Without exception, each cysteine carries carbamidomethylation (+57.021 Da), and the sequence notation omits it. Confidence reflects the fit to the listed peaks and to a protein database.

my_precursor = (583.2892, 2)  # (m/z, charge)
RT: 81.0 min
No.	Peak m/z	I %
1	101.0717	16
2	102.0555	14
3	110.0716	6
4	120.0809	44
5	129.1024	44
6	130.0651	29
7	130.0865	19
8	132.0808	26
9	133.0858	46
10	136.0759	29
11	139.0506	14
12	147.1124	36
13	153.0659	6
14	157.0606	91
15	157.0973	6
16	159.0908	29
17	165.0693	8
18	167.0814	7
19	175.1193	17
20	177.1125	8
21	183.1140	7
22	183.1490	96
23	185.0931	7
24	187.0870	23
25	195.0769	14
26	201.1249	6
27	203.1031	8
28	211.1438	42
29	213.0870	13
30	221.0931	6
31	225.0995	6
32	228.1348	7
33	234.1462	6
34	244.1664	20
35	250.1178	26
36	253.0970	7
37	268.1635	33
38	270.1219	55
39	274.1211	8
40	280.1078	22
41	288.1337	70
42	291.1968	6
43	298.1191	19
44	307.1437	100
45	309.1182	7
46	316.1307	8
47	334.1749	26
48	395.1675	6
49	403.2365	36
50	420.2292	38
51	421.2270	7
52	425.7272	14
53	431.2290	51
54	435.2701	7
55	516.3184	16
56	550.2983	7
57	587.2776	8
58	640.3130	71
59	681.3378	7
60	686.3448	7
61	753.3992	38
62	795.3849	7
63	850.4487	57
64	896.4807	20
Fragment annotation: {"307.14": "y2", "640.31": "y5", "288.13": "a2", "850.45": "y7", "431.23": "int. PLGY", "129.10": "y1-H2O", "420.23": "y3", "753.40": "y6", "147.11": "y1", "268.16": "int. PLG", "136.08": "imm. Y", "159.09": "imm. W", "334.17": "int. LGY", "298.12": "b2-H2O", "130.09": "y1-NH3", "425.73": "y7++", "102.06": "a1", "316.13": "b2", "395.17": "b3-H2O"}
Top hit: EWPLGYICK (high)
Modifications: only the fixed ones
Backbone bonds with an ion: 6 of 8
Protein's organism: Homo sapiens
Observed mass: 1164.564 Da
Residues the ladder does not order: E1-W2, G5-Y6

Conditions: Source species: Homo sapiens. Conditions of this sample: material: primary macrophages; treatment: influenza A virus infection (H3N2 Udorn); time: 6 h; extract: phosphopeptide enrichment (iron affinity); method: Q Exactive positive DDA top10 HCD, 110 min gradient. Peptide fragmentation: HCD.